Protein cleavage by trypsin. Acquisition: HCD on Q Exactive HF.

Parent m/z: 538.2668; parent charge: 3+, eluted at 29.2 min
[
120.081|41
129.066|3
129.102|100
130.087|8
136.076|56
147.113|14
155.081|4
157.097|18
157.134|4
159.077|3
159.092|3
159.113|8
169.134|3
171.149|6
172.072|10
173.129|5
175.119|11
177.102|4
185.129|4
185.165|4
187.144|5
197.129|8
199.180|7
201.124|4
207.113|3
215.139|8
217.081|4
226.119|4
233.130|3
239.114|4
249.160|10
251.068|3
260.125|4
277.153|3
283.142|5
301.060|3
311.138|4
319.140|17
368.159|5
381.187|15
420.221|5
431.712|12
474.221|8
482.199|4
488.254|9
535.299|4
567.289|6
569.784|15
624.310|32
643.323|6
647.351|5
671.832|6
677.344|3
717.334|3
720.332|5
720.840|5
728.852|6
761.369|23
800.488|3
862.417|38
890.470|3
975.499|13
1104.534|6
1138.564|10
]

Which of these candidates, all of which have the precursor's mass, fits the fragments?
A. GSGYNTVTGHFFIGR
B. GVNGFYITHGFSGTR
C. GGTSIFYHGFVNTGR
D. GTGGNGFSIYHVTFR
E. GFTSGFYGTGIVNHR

Best fit: B
b and y ions matched in the spectrum: 1 for A, 16 for B, 1 for C, 2 for D and 1 for E.

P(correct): 0.99
Fragment matches:
mz,ion
120.081,immonium F
129.102,a2
136.076,immonium Y
157.097,b2
159.077,int. GT
172.072,int. NG
175.119,y1
187.144,int. IT-CO
197.129,int. IT-H2O
215.139,int. IT
239.114,int. TH
249.160,int. YI-CO
277.153,int. YI
311.138,b4-NH3
319.140,int. NGF
368.159,int. GFY
381.187,y7++
420.221,y4
431.712,y8++
488.254,y9++
567.289,y5
569.784,y10++
624.310,y6
643.323,y11++
671.832,y12++
720.332,y13-NH3++
720.840,y13-NH3++ iso1
728.852,y13++
761.369,y7
862.417,y8
975.499,y9
1138.564,y10